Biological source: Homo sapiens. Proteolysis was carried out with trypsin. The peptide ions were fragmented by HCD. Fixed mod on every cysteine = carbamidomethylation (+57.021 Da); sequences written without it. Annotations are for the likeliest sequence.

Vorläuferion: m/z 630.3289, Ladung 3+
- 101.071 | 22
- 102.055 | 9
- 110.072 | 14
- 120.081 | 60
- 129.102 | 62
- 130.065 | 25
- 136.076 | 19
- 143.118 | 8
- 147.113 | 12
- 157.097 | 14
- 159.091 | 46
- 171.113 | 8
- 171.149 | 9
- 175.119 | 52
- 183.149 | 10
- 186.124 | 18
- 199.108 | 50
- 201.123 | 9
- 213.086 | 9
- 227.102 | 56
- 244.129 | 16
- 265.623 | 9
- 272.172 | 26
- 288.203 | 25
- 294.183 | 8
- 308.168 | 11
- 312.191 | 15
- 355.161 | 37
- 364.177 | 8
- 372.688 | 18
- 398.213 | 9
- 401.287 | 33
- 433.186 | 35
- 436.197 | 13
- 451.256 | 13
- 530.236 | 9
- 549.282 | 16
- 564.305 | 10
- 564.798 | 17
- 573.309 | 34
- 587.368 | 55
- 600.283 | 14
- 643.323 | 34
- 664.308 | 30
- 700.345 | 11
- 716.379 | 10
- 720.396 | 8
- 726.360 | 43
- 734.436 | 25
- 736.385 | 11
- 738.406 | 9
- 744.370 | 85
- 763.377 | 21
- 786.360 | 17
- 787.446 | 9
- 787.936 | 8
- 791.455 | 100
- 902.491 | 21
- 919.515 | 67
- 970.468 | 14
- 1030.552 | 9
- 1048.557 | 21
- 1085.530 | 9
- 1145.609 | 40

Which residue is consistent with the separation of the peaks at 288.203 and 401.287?
A residue mass of 113.084, that of leucine or isoleucine (L/I), matches the observed gap of 113.084.

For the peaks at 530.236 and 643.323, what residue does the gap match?
Between the peaks lies a gap of 113.087, matching leucine or isoleucine (L/I), for which the residue mass is 113.084.

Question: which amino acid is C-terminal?
Arginine, R.

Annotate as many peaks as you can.
m/z 175.12: y(1)
m/z 288.20: y(2)
m/z 401.29: y(3)
m/z 587.37: y(4)
m/z 734.44: y(5)
m/z 791.46: y(6)
m/z 919.52: y(7)
m/z 1048.56: y(8)
m/z 1145.61: y(9)
m/z 573.31: y(9)^2+
m/z 186.12: b(2)
m/z 433.19: b(4)
m/z 530.24: b(5)
m/z 265.62: b(5)^2+
m/z 643.32: b(6)
m/z 744.37: b(7)
m/z 372.69: b(7)^2+
m/z 970.47: b(9)
m/z 902.49: y(7)-NH3
m/z 1030.55: y(8)-H2O
m/z 564.31: y(9)-H2O^2+
m/z 564.80: y(9)-NH3^2+
m/z 726.36: b(7)-H2O
m/z 364.18: b(7)-NH3^2+
m/z 716.38: a(7)
m/z 171.11: int. TP-CO
m/z 199.11: int. TP
m/z 227.10: int. PE
m/z 294.18: int. PLT-H2O
m/z 312.19: int. PLT
m/z 355.16: int. PEQ
m/z 101.07: imm(Q)
m/z 102.06: imm(E)
m/z 120.08: imm(F)
m/z 159.09: imm(W)

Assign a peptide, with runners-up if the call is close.
KGSCPLTPEQGFWLLR
Assignment confidence: confident
Probably co-isolated: GKLTGMAFRVPTPDVSVVDLTCR (4+), giving y(3) 436.20, y(4) 549.28, y(5) 664.31, y(6) 763.38